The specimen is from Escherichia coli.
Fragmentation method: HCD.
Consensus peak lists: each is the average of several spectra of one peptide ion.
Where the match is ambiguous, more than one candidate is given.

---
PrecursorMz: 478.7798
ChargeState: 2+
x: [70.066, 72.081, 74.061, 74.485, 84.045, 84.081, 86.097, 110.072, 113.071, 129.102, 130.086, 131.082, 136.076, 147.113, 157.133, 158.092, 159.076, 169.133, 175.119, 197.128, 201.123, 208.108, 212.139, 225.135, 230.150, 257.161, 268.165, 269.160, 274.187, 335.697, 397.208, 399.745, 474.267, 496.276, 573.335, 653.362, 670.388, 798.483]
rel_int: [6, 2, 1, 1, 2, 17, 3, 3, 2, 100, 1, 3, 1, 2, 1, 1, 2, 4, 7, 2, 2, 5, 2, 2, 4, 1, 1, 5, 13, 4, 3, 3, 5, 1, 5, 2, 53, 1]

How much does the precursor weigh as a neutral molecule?
The calculation (m/z − 1.00728) × 2 returns 955.545 Da.

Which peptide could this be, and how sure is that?
GTKPVAEVR
Confidence: 99%

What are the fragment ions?
  70.066 imm. P
  72.081 imm. V
  74.061 imm. T
  84.045 imm. E-H2O
  84.081 imm. K-NH3
  131.082 a_2
  158.092 y_1-NH3
  159.076 b_2
  169.133 internal PV-CO
  175.119 y_1
  197.128 internal PV
  212.139 internal TK-H2O
  230.150 internal TK
  257.161 y_2-NH3
  268.165 internal PVA
  269.160 b_3-H2O
  274.187 y_2
  335.697 y_6(2+)
  397.208 internal PVAE
  399.745 y_7(2+)
  474.267 y_4
  496.276 internal PVAEV
  573.335 y_5
  653.362 y_6-NH3
  670.388 y_6
  798.483 y_7